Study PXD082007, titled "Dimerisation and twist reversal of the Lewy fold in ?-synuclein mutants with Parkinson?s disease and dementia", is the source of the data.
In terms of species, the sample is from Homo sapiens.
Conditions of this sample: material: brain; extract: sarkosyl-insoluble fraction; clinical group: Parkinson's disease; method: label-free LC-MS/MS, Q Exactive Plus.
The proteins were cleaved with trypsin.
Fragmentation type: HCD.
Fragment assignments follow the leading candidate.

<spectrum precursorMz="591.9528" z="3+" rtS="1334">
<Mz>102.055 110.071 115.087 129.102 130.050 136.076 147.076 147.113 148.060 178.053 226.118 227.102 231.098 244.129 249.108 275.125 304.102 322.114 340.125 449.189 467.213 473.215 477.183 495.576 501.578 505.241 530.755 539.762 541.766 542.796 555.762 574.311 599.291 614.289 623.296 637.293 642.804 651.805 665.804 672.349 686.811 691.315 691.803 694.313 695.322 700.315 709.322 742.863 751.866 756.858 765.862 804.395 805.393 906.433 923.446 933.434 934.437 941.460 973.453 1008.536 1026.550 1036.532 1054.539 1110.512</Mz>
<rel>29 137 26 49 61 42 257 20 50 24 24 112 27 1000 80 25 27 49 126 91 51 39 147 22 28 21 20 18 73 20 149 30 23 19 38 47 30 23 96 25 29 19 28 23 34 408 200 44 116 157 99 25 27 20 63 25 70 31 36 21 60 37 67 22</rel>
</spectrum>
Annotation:
y1 +Q 147.076
y2 +P 244.129
b3 +DSH 340.125
b4 +H 477.183
b9 973.453
b10 +H 1110.512
b10++ 555.762
b11++ +Y 637.293
b12++ +G 665.804
b13++ +S 709.322
b14++ +L 765.862
y1-NH3 130.050
y2-H2O 226.118
y2-NH3 227.102
b3-H2O 322.114
b13-H2O++ 700.315
b14-H2O++ 756.858
a4 449.189
HH internal 275.125
TAHY internal 473.215
H immonium 110.071
Y immonium 136.076
Sequence: DSHHPARTAHYGSLPQ [very high]
Precursor error: +1.3 ppm; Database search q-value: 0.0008; Protein's organism: Homo sapiens; Peptide ends: one end was not made by the enzyme